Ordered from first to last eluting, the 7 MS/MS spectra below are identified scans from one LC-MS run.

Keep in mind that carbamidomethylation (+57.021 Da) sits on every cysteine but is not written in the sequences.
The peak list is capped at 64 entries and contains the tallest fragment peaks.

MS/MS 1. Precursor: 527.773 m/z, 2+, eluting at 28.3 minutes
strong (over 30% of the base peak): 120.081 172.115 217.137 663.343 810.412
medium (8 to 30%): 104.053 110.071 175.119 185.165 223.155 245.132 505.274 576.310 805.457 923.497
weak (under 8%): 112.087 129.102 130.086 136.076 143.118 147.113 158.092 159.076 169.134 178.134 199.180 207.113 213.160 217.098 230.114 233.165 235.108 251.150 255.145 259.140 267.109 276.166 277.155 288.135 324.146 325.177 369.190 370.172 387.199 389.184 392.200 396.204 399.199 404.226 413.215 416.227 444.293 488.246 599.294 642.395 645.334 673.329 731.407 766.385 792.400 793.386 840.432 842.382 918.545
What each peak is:
ion	m/z
y1	175.119
y2	276.166
y3	404.226
y4	505.274
y5	576.310
y6	663.343
y7	810.412
y8	923.497
b2	245.132
b3	392.200
y1-NH3	158.092
y2-NH3	259.140
y3-NH3	387.199
y4-NH3	488.246
y6-H2O	645.334
y7-H2O	792.400
y7-NH3	793.386
a2	217.137
SA internal	159.076
FS-CO internal	207.113
FS-H2O internal	217.098
TQ internal	230.114
FS internal	235.108
imm M	104.053
imm R-NH3	112.087
imm F	120.081
Peptide: MLFSATQTR (99%)

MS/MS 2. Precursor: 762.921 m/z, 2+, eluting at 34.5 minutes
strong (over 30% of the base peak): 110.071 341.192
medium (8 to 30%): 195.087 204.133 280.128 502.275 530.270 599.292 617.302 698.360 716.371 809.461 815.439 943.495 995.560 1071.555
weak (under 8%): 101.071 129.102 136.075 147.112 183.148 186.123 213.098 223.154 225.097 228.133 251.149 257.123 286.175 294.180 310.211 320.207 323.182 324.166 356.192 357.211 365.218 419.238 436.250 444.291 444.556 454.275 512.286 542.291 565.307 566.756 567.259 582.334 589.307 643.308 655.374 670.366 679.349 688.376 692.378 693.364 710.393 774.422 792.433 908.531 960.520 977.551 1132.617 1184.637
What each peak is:
ion	m/z
y1	147.112
y2	204.133
y3	341.192
y4	454.275
y5	582.334
y6	710.393
y7	809.461
y8	908.531
y9	995.560
y10	1132.617
b3	280.128
b5	530.270
b6	617.302
b7	716.371
b8	815.439
b9	943.495
b10	1071.555
b11	1184.637
y1-H2O	129.102
y2-H2O	186.123
y3-H2O	323.182
y3-NH3	324.166
y5-NH3	565.307
y6-NH3	693.364
y7-NH3	792.433
y9-H2O	977.551
b6-H2O	599.292
b7-H2O	698.360
a5	502.275
a6	589.307
a7	688.376
HG internal	195.087
LH-CO internal	223.154
HS internal	225.097
VQ internal	228.133
LH internal	251.149
QQ internal	257.123
SVV internal	286.175
VQQ internal	356.192
APLH internal	419.238
imm Q	101.071
imm H	110.071
Peptide: (-17.03)-QAPLHSVVQQLHGK (99%)

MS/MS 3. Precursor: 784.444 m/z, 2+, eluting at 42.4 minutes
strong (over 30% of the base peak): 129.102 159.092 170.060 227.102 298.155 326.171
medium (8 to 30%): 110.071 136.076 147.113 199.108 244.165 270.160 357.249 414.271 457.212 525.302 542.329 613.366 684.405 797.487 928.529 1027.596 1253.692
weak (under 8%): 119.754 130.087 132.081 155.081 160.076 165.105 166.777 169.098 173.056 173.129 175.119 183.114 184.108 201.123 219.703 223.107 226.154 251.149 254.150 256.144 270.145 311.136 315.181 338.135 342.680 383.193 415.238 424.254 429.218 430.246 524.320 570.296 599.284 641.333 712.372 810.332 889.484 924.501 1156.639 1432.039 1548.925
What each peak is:
ion	m/z
y1	147.113
y3	357.249
y4	414.271
y5	542.329
y6	613.366
y7	684.405
y8	797.487
y9	928.529
y10	1027.596
y11	1156.639
y12	1253.692
b2	315.181
y1-H2O	129.102
y1-NH3	130.087
y5-NH3	525.302
b2-NH3	298.155
GP internal	155.081
PE-CO internal	199.108
KP internal	226.154
PE internal	227.102
PEV internal	326.171
VMIA internal	415.238
PEVM internal	457.212
PEVMI internal	570.296
PEVMIA internal	641.333
imm W	159.092
Peptide: WKPEVMIAAQGPLK (95%)

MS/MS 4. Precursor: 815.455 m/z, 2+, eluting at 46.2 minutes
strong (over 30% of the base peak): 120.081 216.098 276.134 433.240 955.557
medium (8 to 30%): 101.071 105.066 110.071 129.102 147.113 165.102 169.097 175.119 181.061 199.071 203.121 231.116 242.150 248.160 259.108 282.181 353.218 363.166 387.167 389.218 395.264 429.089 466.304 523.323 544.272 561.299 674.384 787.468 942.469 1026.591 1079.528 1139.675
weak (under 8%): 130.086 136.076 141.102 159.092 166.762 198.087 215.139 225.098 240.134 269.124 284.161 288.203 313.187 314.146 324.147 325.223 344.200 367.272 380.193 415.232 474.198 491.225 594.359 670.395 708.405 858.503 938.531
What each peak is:
ion	m/z
y1	147.113
y2	248.160
y4	433.240
y5	561.299
y6	674.384
y7	787.468
y8	858.503
y9	955.557
y10	1026.591
y11	1139.675
b2	216.098
b3	363.166
b4	491.225
y1-H2O	129.102
y1-NH3	130.086
y4-H2O	415.232
y5-NH3	544.272
y9-NH3	938.531
b2-H2O	198.087
b2-NH3	199.071
b4-NH3	474.198
AP-CO internal	141.102
AP internal	169.097
APA internal	240.134
QL internal	242.150
QF internal	276.134
LAP internal	282.181
QLA internal	313.187
QGQ internal	314.146
LAPA internal	353.218
FQL internal	389.218
PAIL internal	395.264
PAILQ internal	523.323
imm Q	101.071
imm F	120.081
Peptide: SQFQLAPAILQGQTK (99%)

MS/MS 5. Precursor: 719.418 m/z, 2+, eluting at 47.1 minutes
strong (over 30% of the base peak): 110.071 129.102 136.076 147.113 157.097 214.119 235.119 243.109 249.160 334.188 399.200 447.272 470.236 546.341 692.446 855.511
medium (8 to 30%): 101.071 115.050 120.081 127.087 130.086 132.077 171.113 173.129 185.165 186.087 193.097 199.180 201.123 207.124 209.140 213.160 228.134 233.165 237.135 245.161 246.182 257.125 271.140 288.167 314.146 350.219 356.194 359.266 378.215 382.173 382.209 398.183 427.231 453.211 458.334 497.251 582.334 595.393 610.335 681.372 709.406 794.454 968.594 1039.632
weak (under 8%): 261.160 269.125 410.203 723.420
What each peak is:
ion	m/z
y1	147.113
y2	246.182
y3	359.266
y4	458.334
y5	595.393
y6	692.446
y7	855.511
y8	968.594
y9	1039.632
b1	157.097
b2	214.119
b3	271.140
b4	399.200
b5	470.236
y1-NH3	130.086
b4-NH3	382.173
b5-NH3	453.211
a1	129.102
GG internal	115.050
VL-CO internal	185.165
GQ internal	186.087
PH-CO internal	207.124
HV-CO internal	209.140
VL internal	213.160
PH internal	235.119
HV internal	237.135
GGQ internal	243.109
GQA internal	257.125
GGQA internal	314.146
PHV internal	334.188
HVL internal	350.219
YPH internal	398.183
PHVL internal	447.272
YPHV internal	497.251
PHVLV internal	546.341
imm Q	101.071
imm H	110.071
imm Y	136.076
Peptide: (+43.01)-LGGQALYPHVLVK (99%)

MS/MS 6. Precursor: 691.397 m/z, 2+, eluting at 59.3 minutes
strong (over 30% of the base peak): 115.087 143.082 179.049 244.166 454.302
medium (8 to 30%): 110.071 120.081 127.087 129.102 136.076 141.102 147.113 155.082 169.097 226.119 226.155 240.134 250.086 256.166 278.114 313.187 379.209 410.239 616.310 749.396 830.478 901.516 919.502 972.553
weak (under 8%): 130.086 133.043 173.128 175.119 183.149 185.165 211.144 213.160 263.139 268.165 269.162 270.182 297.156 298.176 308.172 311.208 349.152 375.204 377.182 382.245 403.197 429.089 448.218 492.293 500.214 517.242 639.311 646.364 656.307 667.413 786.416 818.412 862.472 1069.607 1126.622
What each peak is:
ion	m/z
y1	147.113
y2	244.166
y4	454.302
y6	667.413
y7	830.478
y8	901.516
y9	972.553
y10	1069.607
y11	1126.622
b1	143.082
b2	256.166
b3	313.187
b4	410.239
y1-H2O	129.102
y1-NH3	130.086
y2-H2O	226.155
a1	115.087
a4	382.245
GP-CO internal	127.087
PA-CO internal	141.102
GP internal	155.082
PA internal	169.097
PL-CO internal	183.149
PL internal	211.144
GPA internal	226.119
PAA internal	240.134
LGP internal	268.165
YN internal	278.114
GPAA internal	297.156
AYN internal	349.152
YNV internal	377.182
PAAY internal	403.197
AYNV internal	448.218
PAAYN internal	517.242
PAAYNV internal	616.310
imm Y	136.076
Peptide: (+43.01)-VLGPAAYNVPLPK (99%)

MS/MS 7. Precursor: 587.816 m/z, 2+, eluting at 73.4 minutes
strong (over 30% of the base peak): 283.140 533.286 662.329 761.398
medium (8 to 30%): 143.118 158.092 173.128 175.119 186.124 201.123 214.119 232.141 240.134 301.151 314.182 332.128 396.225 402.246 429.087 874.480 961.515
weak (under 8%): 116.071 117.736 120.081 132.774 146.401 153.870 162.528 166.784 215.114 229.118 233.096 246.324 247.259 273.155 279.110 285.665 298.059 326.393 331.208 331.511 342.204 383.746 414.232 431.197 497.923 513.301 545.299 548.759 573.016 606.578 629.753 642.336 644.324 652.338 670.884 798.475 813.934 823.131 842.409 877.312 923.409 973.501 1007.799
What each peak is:
ion	m/z
y1	175.119
y2	232.141
y3	331.208
y4	402.246
y5	533.286
y6	662.329
y7	761.398
y8	874.480
y9	961.515
b2	214.119
b3	301.151
b4	414.232
b5	513.301
y1-NH3	158.092
y2-NH3	215.114
y3-NH3	314.182
y6-H2O	644.324
b3-H2O	283.140
b4-H2O	396.225
a2	186.124
a3	273.155
LS-CO internal	173.128
LS internal	201.123
VE internal	229.118
EMA internal	332.128
LVE internal	342.204
VEMA internal	431.197
Peptide: (+43.01)-GLSLVEMAVGR (99%)

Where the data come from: Derived from Homo sapiens. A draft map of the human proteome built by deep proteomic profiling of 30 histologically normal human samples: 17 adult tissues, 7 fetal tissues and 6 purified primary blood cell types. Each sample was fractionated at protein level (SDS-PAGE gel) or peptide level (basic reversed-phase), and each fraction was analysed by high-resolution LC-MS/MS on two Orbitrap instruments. Fragmentation by HCD.